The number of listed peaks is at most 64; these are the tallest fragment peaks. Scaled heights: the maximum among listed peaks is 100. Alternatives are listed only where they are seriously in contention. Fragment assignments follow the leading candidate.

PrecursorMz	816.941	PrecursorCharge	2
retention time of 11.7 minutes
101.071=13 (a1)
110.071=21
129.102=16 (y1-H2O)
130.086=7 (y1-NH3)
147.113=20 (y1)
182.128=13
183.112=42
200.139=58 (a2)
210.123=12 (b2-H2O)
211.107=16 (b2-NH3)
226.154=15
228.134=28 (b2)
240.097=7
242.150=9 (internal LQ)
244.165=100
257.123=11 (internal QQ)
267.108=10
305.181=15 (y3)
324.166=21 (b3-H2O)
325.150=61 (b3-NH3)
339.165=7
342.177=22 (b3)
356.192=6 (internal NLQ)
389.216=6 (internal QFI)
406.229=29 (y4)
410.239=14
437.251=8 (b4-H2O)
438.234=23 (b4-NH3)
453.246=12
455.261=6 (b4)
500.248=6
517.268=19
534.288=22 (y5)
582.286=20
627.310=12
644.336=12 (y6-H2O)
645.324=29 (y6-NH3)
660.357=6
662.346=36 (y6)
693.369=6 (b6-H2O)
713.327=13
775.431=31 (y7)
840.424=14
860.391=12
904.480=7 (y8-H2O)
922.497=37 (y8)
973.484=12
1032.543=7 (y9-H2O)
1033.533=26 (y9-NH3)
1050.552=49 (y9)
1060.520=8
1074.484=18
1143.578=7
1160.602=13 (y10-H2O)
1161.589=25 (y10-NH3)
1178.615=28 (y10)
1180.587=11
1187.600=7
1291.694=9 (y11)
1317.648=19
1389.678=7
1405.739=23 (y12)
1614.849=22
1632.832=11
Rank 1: QVNLQQFIQQTGTK [0.99]
Mods: none | Explained intensity: 62% | Order not fixed by the main ion series: Q1-V2, G12-T13
Another precursor seems to contribute: TTIHEMFLSTLDPK, 2+, precursor 816.92. Ions: 244.165 = y2 | 453.246 = b4 | 582.286 = b5 | 660.357 = y6 | 713.327 = b6 | 860.391 = b7 | 973.484 = b8 | 1180.587 = y10 | 1317.648 = y11 | 1389.678 = b12

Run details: The proteins were cleaved with trypsin. Run on Orbitrap Fusion Lumos.